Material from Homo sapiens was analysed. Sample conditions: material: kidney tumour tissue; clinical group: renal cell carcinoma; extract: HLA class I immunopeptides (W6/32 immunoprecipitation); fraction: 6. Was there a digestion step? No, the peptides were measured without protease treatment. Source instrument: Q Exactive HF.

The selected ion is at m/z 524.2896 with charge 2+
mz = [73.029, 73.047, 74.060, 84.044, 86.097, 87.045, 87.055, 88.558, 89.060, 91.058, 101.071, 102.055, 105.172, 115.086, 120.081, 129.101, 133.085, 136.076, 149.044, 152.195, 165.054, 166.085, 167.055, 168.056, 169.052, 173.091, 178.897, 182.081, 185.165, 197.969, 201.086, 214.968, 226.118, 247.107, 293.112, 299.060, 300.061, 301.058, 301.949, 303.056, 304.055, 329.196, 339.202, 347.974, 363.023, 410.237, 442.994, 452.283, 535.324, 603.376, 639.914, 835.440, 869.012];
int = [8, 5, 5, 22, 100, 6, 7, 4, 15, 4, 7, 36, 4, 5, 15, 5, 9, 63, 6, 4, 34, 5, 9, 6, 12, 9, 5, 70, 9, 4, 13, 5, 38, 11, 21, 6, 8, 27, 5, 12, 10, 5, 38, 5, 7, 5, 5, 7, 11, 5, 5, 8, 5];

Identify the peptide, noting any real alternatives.
PQLLTLAEY (98%)

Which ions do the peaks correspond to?
y1 at 182.08, b2 at 226.12, b3 at 339.20, b4 at 452.28, y2-H2O at 293.11, b5-H2O at 535.32, AE-CO internal at 173.09, AE internal at 201.09, immonium T at 74.06, immonium E-H2O at 84.04, immonium L/I at 86.10, immonium Q at 101.07, immonium E at 102.06, immonium Y at 136.08

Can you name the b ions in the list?
b2, b3 and b4.